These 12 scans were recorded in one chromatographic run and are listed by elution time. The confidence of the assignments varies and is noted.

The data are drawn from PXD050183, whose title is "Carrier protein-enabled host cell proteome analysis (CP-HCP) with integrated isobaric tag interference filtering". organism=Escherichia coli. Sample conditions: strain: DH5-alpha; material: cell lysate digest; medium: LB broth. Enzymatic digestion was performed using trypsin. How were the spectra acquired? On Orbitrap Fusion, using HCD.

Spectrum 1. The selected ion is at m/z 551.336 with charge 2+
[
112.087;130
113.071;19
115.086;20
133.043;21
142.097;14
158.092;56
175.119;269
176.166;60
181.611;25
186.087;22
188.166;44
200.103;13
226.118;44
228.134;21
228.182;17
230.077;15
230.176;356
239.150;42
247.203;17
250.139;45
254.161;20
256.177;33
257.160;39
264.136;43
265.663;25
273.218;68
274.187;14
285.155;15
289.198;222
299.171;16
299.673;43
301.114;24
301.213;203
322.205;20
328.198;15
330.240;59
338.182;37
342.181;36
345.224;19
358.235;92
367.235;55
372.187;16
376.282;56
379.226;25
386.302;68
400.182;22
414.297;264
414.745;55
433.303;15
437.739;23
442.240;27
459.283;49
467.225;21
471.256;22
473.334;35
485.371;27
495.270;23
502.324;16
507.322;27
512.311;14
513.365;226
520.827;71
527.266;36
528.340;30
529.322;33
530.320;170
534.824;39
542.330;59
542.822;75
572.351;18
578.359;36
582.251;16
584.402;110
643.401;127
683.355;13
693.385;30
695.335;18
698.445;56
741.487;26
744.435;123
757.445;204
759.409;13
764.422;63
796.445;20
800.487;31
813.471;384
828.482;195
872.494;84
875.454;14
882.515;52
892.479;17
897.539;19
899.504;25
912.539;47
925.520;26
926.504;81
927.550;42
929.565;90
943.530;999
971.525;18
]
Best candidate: [+229.1629]-QTALNAVR - 0.99
What each peak is: imm. R-NH3 112.087 | y1-NH3 158.092 | y1 175.119 | y2-H2O 256.177 | y2-NH3 257.160 | y2 274.187 | internal NAV 285.155 | internal ALN 299.171 | y3-NH3 328.198 | a1 330.240 | y3 345.224 | b1 358.235 | y4-NH3 442.240 | b2 459.283 | a3 502.324 | b3-H2O 512.311 | b3 530.320 | precursor-H2O²⁺ 542.330 | precursor-NH3²⁺ 542.822 | y5 572.351 | b4 643.401 | y7 744.435 | b5 757.445 | a6 800.487 | b6 828.482 | b7 927.550

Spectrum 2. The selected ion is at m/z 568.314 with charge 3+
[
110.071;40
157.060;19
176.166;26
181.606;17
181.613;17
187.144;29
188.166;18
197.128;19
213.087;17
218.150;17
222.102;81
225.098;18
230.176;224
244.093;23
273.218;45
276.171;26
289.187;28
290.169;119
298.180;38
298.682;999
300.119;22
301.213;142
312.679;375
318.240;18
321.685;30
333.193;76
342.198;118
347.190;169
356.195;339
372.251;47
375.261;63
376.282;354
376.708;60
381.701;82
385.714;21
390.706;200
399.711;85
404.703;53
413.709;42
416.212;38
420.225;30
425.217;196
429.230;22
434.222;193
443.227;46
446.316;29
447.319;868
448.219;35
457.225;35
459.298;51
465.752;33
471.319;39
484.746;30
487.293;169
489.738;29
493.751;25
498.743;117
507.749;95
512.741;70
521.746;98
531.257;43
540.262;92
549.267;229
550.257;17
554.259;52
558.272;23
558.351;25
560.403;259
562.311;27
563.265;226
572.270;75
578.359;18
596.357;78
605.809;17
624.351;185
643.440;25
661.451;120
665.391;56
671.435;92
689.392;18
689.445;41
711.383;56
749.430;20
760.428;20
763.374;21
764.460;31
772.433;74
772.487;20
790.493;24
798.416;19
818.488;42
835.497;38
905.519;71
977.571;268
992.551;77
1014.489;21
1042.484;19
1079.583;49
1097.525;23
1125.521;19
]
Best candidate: [+229.1629]-AWHSSS[+27.9949]ETIAK[+229.1629] - 0.75; [+229.1629]-AWHSSSET[+27.9949]IAK[+229.1629] - 0.10
The peaks do not settle the modification site.
What each peak is (top candidate): imm. H 110.071 | internal HS 225.098 | a1 273.218 | b1 301.213 | b3²⁺ 312.679 | b4-H2O²⁺ 347.190 | b4²⁺ 356.195 | y1 376.282 | b5-H2O²⁺ 390.706 | b5²⁺ 399.711 | y2 447.319 | b6-H2O²⁺ 448.219 | b6²⁺ 457.225 | a2 459.298 | b2 487.293 | b7-H2O²⁺ 512.741 | b7²⁺ 521.746 | y3 560.403 | precursor-H2O³⁺ 562.311 | b8-H2O²⁺ 563.265 | b8²⁺ 572.270 | a3 596.357 | b3 624.351 | y4-H2O 643.440 | y4 661.451 | b4 711.383 | y5-H2O 772.487 | y5 790.493 | b5 798.416 | y6 905.519 | y7 992.551 | a7 1014.489 | b7 1042.484 | y8 1079.583 | b8-H2O 1125.521

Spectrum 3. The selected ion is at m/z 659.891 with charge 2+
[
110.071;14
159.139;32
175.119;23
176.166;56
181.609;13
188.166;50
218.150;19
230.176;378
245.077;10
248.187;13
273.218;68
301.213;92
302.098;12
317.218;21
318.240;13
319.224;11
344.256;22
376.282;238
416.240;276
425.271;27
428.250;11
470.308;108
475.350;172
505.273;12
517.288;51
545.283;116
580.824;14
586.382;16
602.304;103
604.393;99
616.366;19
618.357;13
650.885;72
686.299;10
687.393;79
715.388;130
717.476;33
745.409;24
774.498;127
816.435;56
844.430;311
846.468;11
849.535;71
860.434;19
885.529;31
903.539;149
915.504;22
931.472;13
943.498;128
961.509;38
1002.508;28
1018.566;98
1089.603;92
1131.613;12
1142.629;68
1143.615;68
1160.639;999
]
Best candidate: [+229.1629]-ADEGLEVK[+229.1629] - 0.99
What each peak is: internal DE 245.077 | a1 273.218 | b1 301.213 | internal DEG 302.098 | y1 376.282 | b2 416.240 | y2 475.350 | a3 517.288 | b3 545.283 | y3-H2O 586.382 | b4 602.304 | y3 604.393 | precursor-H2O²⁺ 650.885 | a5 687.393 | b5 715.388 | y4 717.476 | y5 774.498 | a6 816.435 | b6 844.430 | y6-H2O 885.529 | y6 903.539 | a7 915.504 | b7 943.498 | y7 1018.566

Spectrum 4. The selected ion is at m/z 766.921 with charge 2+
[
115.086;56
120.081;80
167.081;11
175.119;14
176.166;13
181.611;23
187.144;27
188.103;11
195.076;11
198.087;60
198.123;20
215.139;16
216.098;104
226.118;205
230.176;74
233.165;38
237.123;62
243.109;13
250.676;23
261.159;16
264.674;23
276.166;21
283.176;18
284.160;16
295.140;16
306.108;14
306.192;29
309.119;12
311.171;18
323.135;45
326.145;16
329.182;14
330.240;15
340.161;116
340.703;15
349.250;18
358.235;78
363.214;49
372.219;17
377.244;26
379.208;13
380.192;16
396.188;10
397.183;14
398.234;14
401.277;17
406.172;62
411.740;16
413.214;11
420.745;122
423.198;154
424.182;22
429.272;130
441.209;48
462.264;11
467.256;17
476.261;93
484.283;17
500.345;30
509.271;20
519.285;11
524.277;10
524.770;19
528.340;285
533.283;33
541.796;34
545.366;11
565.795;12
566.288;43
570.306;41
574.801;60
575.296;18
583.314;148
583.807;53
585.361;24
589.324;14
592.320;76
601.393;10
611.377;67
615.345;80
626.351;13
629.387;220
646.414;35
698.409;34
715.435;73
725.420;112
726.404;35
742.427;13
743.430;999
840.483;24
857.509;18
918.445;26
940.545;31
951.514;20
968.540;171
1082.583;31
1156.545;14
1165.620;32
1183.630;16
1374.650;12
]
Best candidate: [+229.1629]-QAVTNPQNTLFA - 0.99
What each peak is: imm. F 120.081 | internal TL-CO 187.144 | internal TN-CO 188.103 | internal TN-H2O 198.087 | internal PQ-CO 198.123 | internal TL 215.139 | internal TN 216.098 | internal PQ 226.118 | internal LF-CO 233.165 | y2 237.123 | internal QN 243.109 | internal LF 261.159 | internal NTL-H2O 311.171 | internal NTL 329.182 | a1 330.240 | internal NPQ 340.161 | b1 358.235 | a2 401.277 | b2 429.272 | internal TNPQ 441.209 | a3 500.345 | b3 528.340 | a4 601.393 | b4-H2O 611.377 | b4 629.387 | a5 715.435 | b5-H2O 725.420 | b5-NH3 726.404 | b5 743.430 | b6 840.483 | a7 940.545 | b7-NH3 951.514 | b7 968.540 | b8 1082.583 | b9-H2O 1165.620 | b9 1183.630

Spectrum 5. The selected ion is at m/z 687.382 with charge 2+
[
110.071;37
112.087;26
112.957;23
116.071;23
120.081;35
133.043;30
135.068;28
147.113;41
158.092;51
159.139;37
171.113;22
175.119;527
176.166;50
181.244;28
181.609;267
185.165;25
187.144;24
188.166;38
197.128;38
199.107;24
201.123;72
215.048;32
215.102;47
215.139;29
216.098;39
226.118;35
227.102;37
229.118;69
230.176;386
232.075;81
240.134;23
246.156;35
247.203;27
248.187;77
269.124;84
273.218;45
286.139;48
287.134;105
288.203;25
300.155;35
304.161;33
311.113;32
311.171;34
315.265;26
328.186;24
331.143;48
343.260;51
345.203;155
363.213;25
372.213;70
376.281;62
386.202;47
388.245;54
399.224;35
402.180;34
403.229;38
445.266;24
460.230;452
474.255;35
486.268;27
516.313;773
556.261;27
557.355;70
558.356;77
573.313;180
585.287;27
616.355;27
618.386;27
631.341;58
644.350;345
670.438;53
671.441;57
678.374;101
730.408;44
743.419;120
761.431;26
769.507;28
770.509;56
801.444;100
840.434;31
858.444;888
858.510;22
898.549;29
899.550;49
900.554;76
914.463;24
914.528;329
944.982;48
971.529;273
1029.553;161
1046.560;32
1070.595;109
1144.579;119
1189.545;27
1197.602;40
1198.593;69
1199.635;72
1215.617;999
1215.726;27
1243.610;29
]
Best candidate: [+229.1629]-DDLAVDLVER - 0.99
What each peak is: imm. R-NH3 112.087 | y1-NH3 158.092 | internal AV 171.113 | y1 175.119 | internal DL-CO 201.123 | internal VD 215.102 | internal DL 229.118 | internal AVD 286.139 | y2-NH3 287.134 | internal DLA 300.155 | y2 304.161 | internal VDL 328.186 | b1 345.203 | y3-NH3 386.202 | internal DLAV 399.224 | y3 403.229 | b2 460.230 | y4 516.313 | b3 573.313 | y5 631.341 | b4 644.350 | precursor-H2O²⁺ 678.374 | y6 730.408 | b5 743.419 | y7 801.444 | b6-H2O 840.434 | b6 858.444 | y8 914.528 | b7 971.529 | y9 1029.553 | b8 1070.595 | b9 1199.635

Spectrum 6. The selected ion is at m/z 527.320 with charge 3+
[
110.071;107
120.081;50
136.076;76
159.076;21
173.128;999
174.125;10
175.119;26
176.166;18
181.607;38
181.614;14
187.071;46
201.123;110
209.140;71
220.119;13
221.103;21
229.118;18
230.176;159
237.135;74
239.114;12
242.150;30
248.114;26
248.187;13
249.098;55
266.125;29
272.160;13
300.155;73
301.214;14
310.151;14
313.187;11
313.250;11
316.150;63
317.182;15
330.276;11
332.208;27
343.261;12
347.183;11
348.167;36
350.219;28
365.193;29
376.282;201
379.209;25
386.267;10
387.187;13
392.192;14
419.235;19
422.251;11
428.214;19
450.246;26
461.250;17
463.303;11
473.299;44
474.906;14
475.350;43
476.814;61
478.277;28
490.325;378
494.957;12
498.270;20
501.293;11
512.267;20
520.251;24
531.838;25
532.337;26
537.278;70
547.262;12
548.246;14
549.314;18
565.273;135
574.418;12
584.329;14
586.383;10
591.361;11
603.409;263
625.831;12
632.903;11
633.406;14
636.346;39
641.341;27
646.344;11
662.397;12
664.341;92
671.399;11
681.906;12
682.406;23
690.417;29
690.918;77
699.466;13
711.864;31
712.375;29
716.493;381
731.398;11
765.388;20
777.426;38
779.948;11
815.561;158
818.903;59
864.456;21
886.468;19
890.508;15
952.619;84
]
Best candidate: SIDALQHVLINK[+229.1629] - 0.99
What each peak is: imm. H 110.071 | internal DA-CO 159.076 | a2 173.128 | internal DA 187.071 | b2 201.123 | internal HV-CO 209.140 | internal ID 229.118 | internal HV 237.135 | internal LQ 242.150 | internal QH 266.125 | internal IDA 300.155 | internal ALQ 313.187 | b3 316.150 | internal HVL 350.219 | internal QHV 365.193 | y1 376.282 | internal LQH 379.209 | b4 387.187 | internal DALQ 428.214 | internal ALQH 450.246 | internal HVLI 463.303 | y2-NH3 473.299 | y6²⁺ 476.814 | internal LQHV 478.277 | y2 490.325 | y7-NH3²⁺ 532.337 | y3-NH3 586.383 | y3 603.409 | y9²⁺ 632.903 | y9²⁺+i 633.406 | y10-NH3²⁺ 681.906 | y10²⁺ 690.417 | y4-NH3 699.466 | y4 716.493 | b7 765.388 | y5 815.561 | b8 864.456 | y6 952.619

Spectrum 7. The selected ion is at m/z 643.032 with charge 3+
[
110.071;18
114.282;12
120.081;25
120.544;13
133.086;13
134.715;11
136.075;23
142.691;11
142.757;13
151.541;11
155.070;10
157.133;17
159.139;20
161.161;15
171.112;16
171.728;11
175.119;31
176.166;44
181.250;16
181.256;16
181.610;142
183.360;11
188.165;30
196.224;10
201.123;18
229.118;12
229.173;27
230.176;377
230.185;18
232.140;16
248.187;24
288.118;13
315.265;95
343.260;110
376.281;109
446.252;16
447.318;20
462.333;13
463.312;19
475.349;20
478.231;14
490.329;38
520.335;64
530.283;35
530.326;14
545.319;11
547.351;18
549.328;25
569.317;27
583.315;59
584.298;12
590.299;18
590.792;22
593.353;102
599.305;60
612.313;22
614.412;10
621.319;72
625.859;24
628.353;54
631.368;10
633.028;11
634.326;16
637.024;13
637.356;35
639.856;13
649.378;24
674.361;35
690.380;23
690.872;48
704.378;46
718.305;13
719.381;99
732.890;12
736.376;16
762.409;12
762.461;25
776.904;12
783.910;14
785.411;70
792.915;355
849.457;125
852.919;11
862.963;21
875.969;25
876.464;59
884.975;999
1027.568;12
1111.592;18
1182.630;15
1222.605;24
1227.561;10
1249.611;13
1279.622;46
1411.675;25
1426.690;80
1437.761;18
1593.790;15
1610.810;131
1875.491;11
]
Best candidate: unassigned

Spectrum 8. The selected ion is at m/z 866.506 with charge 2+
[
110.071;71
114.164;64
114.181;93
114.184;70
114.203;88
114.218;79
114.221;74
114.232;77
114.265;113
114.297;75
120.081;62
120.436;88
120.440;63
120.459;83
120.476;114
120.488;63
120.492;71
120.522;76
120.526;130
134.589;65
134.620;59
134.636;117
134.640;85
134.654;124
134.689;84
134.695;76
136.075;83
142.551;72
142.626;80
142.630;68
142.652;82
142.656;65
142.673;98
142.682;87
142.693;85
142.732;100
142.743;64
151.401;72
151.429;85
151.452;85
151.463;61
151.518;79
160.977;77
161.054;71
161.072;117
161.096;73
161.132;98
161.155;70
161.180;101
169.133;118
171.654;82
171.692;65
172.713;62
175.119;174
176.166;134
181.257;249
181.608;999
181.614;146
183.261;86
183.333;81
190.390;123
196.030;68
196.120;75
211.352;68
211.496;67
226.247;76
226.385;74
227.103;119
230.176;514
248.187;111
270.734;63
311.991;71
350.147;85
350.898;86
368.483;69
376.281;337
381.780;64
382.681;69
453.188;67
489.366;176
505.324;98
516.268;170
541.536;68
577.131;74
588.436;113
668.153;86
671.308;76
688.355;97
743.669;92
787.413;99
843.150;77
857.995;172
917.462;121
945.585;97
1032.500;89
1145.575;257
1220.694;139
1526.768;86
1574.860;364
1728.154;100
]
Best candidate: [+229.1629]-NGDTAVELDVLK[+229.1629] - 0.80
What each peak is: y1 376.281 | y2 489.366 | b3 516.268 | y3 588.436 | b5 688.355 | precursor-NH3²⁺ 857.995 | y6 945.585

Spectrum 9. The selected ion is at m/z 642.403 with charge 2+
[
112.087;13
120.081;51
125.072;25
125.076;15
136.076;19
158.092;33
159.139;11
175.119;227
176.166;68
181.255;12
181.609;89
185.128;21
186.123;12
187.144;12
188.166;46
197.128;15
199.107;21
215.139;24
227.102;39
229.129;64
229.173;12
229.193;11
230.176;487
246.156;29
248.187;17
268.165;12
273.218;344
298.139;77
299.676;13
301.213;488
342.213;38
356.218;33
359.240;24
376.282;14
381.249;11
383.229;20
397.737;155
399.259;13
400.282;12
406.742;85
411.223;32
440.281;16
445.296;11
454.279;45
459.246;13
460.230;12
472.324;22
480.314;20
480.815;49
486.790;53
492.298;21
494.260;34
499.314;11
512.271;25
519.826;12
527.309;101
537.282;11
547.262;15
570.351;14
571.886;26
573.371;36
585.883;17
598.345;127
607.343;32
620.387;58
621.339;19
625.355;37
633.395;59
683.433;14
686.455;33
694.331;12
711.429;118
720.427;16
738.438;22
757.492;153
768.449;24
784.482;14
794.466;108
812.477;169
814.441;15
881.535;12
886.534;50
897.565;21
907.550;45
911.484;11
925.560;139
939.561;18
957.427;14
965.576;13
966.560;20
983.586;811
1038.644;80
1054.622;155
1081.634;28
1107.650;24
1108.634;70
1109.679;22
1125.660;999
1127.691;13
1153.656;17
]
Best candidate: [+229.1629]-APEALTLLAR - 0.99
What each peak is: imm. R-NH3 112.087 | y1-NH3 158.092 | y1 175.119 | internal AL 185.128 | internal LT-CO 187.144 | internal LT-H2O 197.128 | internal PE-CO 199.107 | internal LT 215.139 | internal PE 227.102 | y2-NH3 229.129 | y2 246.156 | internal PEA 298.139 | y3-NH3 342.213 | y3 359.240 | internal ALTL 399.259 | internal PEAL 411.223 | y4 472.324 | y9²⁺ 492.298 | a3 499.314 | internal PEALT 512.271 | b3 527.309 | y5 573.371 | b4 598.345 | internal PEALTL 625.355 | precursor-H2O²⁺ 633.395 | a5 683.433 | y6 686.455 | b5 711.429 | y7 757.492 | a6 784.482 | b6-H2O 794.466 | b6 812.477 | y8 886.534 | a7 897.565 | b7-H2O 907.550 | b7 925.560 | y9-H2O 965.576 | y9-NH3 966.560 | y9 983.586 | b8 1038.644 | b9 1109.679

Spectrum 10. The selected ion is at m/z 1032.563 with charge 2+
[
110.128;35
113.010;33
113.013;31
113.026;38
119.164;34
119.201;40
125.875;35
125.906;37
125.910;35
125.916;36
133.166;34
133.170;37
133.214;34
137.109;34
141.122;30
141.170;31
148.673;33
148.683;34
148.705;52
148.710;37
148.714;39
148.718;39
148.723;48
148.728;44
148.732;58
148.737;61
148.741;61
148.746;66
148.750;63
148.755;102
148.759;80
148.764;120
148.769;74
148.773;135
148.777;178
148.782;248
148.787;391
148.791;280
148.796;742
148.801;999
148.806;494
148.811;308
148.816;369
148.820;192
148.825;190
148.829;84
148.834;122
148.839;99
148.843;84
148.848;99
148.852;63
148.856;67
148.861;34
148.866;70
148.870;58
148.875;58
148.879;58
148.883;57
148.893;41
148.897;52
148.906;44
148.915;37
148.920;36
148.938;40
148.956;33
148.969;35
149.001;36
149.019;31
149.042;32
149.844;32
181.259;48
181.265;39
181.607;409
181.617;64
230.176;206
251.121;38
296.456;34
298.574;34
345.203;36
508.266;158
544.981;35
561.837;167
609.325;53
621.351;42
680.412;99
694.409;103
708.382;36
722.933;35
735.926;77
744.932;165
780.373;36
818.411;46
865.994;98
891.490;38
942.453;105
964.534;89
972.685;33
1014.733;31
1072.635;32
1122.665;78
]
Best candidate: [+229.1629]-YDISGK[+229.1629]PPATIEWE - 0.40
What each peak is: b2 508.266 | b3 621.351 | b9²⁺ 694.409 | b4 708.382 | b10-H2O²⁺ 735.926 | b10²⁺ 744.932 | b12²⁺ 865.994 | b6 1122.665

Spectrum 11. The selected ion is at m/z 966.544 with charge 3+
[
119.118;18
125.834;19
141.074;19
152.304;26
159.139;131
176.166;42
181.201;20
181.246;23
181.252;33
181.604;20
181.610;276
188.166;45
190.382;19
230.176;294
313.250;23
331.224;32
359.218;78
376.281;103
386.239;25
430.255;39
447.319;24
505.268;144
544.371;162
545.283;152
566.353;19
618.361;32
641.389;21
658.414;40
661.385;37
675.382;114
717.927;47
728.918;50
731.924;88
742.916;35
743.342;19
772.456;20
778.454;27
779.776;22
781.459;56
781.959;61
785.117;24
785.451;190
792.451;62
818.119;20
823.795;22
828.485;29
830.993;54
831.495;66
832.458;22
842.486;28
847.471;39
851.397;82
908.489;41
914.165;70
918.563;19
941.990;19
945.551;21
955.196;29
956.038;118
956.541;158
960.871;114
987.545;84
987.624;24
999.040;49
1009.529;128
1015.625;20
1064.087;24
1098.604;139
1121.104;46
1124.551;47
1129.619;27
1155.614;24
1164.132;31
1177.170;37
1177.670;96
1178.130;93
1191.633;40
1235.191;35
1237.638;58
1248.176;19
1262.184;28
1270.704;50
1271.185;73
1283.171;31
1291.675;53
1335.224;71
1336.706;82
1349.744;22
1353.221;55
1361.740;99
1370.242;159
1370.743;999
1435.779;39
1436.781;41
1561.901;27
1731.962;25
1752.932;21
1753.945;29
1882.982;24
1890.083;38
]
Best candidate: [+229.1629]-EADK[+229.1629]LGYNLVVLDSQNNPAK[+229.1629] plus a sodium ion in place of a proton (+21.982 Da), site not determined - 0.90
What each peak is: a1 331.224 | b1 359.218 | y1 376.281 | b2 430.255 | y2 447.319 | y3 544.371 | b3 545.283 | b7²⁺ 618.361 | y4-NH3 641.389 | y4 658.414 | b8²⁺ 675.382 | b9²⁺ 731.924 | y5 772.456 | b10²⁺ 781.459 | b10²⁺+i 781.959 | y17³⁺ 785.117 | b11²⁺ 830.993 | b11²⁺+i 831.495 | y15²⁺ 941.990 | b13²⁺ 956.038 | b13²⁺+i 956.541 | precursor-NH3³⁺ 960.871 | y7 987.545 | a5 987.624 | b5 1015.625 | y8 1124.551 | y17²⁺ 1177.170 | y17²⁺+i 1177.670 | y9 1237.638 | y10 1336.706 | b8 1349.744 | y11 1435.779 | y11+i 1436.781 | b10 1561.901 | y15 1882.982

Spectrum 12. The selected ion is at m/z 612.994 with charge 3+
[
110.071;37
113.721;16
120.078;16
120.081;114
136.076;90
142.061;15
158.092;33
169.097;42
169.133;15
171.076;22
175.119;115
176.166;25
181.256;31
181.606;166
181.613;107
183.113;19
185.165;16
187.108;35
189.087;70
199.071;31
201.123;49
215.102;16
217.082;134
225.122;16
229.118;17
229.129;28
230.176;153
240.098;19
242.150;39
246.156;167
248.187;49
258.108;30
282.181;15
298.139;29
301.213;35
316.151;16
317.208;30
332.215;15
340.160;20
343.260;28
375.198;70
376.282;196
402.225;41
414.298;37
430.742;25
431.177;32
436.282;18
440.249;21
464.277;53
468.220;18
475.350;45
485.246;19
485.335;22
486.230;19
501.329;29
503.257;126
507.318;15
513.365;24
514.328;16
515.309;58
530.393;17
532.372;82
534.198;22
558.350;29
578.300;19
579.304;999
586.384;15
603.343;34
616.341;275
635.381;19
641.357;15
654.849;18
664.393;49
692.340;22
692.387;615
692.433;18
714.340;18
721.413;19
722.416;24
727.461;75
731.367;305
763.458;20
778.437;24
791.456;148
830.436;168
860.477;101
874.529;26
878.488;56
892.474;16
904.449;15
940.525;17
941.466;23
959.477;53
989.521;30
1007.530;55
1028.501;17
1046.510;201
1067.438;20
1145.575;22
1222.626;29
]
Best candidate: [+229.1629]-SFDIVSEVDLQEAR - 0.99
What each peak is: imm. F 120.081 | y1-NH3 158.092 | internal VS-H2O 169.097 | y1 175.119 | internal VS 187.108 | internal SE-CO 189.087 | internal SE-H2O 199.071 | internal DI-CO 201.123 | internal VD 215.102 | internal SE 217.082 | internal DI 229.118 | y2-NH3 229.129 | internal QE-H2O 240.098 | internal LQ 242.150 | y2 246.156 | internal QE 258.108 | internal VSE-H2O 298.139 | internal VSE 316.151 | y3 375.198 | internal SEVD 431.177 | y4-H2O 485.246 | y4-NH3 486.230 | y4 503.257 | b3 579.304 | y5 616.341 | b4 692.387 | y6-NH3 714.340 | y6 731.367 | a5 763.458 | b5 791.456 | y7 830.436 | b6-H2O 860.477 | b6 878.488 | y8-H2O 941.466 | y8 959.477 | b7-H2O 989.521 | b7 1007.530 | y9-H2O 1028.501 | y9 1046.510 | y10 1145.575